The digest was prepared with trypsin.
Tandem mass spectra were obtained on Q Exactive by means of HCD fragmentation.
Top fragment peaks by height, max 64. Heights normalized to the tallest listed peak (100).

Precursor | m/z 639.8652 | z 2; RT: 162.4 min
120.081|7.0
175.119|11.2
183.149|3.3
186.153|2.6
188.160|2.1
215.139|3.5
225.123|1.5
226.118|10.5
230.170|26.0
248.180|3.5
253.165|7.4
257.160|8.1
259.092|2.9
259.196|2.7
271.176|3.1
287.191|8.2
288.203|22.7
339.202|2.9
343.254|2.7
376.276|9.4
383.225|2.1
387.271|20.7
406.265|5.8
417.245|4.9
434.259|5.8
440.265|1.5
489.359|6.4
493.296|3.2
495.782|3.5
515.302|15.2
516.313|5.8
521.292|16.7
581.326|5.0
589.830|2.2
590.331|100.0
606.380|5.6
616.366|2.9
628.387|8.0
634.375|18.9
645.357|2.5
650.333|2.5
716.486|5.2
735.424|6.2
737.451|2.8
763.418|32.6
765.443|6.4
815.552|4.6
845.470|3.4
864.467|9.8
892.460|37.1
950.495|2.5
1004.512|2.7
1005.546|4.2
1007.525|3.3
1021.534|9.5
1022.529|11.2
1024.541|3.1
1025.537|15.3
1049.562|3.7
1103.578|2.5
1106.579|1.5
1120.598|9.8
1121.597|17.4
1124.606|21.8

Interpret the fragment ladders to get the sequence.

For the precursor at m/z 639.8652 in charge state 2+, the neutral mass is 1277.716 Da.

y ions: C-terminus first, starting mass water plus a proton (19.018):
y(n) 387.271: +368.253 = an unresolved gap
y(n) 516.313: +129.042 = E
y(n) 645.357: +129.044 = E
y(n) 845.470: +200.113 = a gap that could be L/I + S, or T + V
MH+ minus the last y ion: 433.25 = a gap that could be F + G, after taking off the terminal +229.16

From a start of one proton (1.007), the b ions read from the N-terminal end:
b1 287.191: +286.184 = G with the terminal +229.16
b2 434.259: +147.068 = F
b3 521.292: +87.033 = S
b4 634.375: +113.083 = L/I
b5 763.418: +129.043 = E
b6 892.460: +129.042 = E
b7 1005.546: +113.086 = L/I
Step from the last b ion to MH+ less water: 255.17 = a gap that could be R + V

From these steps alone: [+229.1629]-GFSLEEL(255.17 Da). L stands for leucine or isoleucine, which have the same mass.

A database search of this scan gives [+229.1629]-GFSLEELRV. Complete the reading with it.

RV weighs 255.170, for the gap of 255.17.
The whole peptide comes to 1277.718 Da, against 1277.716 measured.

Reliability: 99%
Peak labels:
b6 892.460
b5 763.418
tag ion 230.170
y3 387.271
b4 634.375
b3 521.292
a6 864.467
b1 287.191
y2-NH3 257.160
immonium F 120.081
a5 735.424
a2 406.265
y4 516.313
b2 434.259
a4 606.380
b8(2+) 581.326
b7 1005.546
y7 845.470
a3 493.296
b4-H2O 616.366
a1 259.196
y5 645.357